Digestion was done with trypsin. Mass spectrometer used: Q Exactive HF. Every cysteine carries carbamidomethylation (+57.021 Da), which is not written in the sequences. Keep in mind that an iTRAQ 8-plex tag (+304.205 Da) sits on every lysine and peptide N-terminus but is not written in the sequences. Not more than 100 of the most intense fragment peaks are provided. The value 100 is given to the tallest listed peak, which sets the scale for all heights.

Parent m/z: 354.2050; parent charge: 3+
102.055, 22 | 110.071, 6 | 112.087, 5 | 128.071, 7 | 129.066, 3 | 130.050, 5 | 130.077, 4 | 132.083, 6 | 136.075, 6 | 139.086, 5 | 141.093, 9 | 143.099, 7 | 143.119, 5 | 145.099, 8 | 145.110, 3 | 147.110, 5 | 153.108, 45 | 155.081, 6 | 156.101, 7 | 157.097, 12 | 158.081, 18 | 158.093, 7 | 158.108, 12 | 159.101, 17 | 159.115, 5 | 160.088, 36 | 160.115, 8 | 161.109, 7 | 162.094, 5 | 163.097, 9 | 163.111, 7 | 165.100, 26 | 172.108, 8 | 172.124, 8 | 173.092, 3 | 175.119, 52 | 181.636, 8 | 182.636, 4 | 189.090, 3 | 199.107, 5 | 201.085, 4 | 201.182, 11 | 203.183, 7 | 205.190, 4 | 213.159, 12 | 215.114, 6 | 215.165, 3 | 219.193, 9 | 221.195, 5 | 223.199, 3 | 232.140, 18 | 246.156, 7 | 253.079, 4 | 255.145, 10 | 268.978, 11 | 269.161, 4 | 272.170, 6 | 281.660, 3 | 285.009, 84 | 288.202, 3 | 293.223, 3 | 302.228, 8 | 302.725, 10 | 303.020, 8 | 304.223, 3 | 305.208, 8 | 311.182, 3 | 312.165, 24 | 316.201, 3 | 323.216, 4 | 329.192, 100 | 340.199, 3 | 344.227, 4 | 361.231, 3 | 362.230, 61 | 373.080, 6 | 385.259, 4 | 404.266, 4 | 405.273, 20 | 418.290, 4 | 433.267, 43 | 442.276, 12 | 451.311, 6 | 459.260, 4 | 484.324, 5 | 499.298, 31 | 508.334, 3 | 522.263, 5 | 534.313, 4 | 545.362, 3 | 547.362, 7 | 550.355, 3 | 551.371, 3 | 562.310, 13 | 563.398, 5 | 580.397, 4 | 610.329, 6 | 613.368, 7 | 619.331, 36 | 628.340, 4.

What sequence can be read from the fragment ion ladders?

The 3+ precursor ion, m/z 354.2050, has neutral mass 1059.593 Da.

y series, reading in from the C-terminus, initial value water plus a proton (19.018):
y1 175.119: +156.101 = R
y2 232.140: +57.021 = G
y3 329.192: +97.052 = P
y4 442.276: +113.084 = L/I
y5 499.298: +57.022 = G
y6 628.340: +129.042 = E
Gap from the last y ion to MH+: 432.26 = possibly Q, or A + G, after taking off the terminal +304.21

b series, N-terminal residue first, counted from a proton (1.007):
b1 362.230: +361.223 = G with the terminal +304.21
b2 433.267: +71.037 = A
b3 562.310: +129.043 = E
b4 619.331: +57.021 = G

The matched sequence, GAEGLPGR, has a theoretical mass of 1059.598 Da. The steps do not tell L from I, so the letters chosen there are not shown by the ladders.

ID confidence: 99%
Explained peaks: 329.192 y3, 362.230 b1, 175.119 y1, 433.267 b2, 619.331 b4, 499.298 y5, 165.100 y3²⁺, 312.165 y3-NH3, 102.055 imm E, 405.273 a2, 232.140 y2, 562.310 b3, 442.276 y4, 158.093 y1-NH3, 610.329 y6-H2O, 155.081 int(PG), 215.114 y2-NH3, 112.087 imm R-NH3, 628.340 y6, 201.085 int(AE), 534.313 a3, 311.182 y3-H2O, 173.092 int(AE-CO)